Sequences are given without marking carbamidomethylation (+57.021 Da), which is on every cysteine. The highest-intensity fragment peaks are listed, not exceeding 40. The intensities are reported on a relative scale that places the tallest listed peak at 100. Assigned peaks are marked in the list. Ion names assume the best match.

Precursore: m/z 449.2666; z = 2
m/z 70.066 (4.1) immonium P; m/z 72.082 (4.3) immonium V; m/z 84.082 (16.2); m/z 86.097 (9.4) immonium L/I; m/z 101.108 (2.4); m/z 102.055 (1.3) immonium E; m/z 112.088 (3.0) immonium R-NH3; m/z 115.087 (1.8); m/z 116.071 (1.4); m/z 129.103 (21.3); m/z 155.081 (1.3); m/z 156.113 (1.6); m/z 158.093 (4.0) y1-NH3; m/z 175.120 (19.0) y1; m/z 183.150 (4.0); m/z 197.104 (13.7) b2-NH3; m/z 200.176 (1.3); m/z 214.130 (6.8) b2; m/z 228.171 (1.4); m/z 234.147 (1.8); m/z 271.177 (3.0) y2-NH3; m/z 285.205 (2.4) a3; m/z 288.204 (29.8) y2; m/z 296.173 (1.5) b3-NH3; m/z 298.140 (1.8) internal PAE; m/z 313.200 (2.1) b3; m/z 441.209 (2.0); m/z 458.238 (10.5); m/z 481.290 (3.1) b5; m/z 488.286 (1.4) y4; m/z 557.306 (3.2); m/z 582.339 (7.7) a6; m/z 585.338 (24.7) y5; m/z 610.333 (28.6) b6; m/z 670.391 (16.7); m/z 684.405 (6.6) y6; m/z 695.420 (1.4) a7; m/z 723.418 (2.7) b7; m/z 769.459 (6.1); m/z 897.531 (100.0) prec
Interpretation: GRVPAEIR
Assignment confidence: 99%
Other candidates: none close
Calculated monoisotopic mass: 896.5192 Da
Mass error: -0.6 ppm
Bonds covered: 6 of 7
Measured neutral mass: 896.519 Da

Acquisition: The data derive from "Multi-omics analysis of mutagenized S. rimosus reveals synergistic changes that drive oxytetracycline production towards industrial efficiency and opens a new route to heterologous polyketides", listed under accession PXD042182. The material is from Streptomyces rimosus subsp. rimosus. Conditions of this sample: material: cells. Cleaved with trypsin. Acquisition instrument: Q Exactive HF. Processing: isotope clusters collapsed and converted to charge 1; other peaks left as measured.